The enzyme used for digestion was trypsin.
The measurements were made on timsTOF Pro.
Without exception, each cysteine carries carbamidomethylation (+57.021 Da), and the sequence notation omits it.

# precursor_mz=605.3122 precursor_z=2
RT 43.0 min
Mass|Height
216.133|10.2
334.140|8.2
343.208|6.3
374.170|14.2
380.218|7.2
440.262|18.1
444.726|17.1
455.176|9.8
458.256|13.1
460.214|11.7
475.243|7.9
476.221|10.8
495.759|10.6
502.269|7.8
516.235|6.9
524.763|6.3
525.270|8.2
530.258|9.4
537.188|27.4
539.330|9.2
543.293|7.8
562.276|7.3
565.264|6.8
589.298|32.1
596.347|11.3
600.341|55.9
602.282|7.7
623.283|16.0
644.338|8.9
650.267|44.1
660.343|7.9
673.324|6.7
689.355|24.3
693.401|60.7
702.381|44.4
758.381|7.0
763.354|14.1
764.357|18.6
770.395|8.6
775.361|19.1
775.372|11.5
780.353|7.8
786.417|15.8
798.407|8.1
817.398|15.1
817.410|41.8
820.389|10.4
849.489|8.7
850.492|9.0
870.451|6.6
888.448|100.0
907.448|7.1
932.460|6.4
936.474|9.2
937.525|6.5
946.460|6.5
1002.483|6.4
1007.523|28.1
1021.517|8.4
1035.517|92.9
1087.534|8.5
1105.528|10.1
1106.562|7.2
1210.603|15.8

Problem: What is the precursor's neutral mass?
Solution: 1208.610 Da, found by subtracting 1.00728 from the m/z and multiplying the difference by 2.

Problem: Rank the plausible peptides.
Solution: SKMELLDAFVG [high]

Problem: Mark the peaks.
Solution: b2 (216.133) | DAF internal (334.140) | MEL internal (374.170) | b8^2 (444.726) | b4 (476.221) | KMEL internal (502.269) | b5 (589.298) | b6 (702.381) | b7 (817.410) | b8 (888.448) | a9 (1007.523) | b9 (1035.517)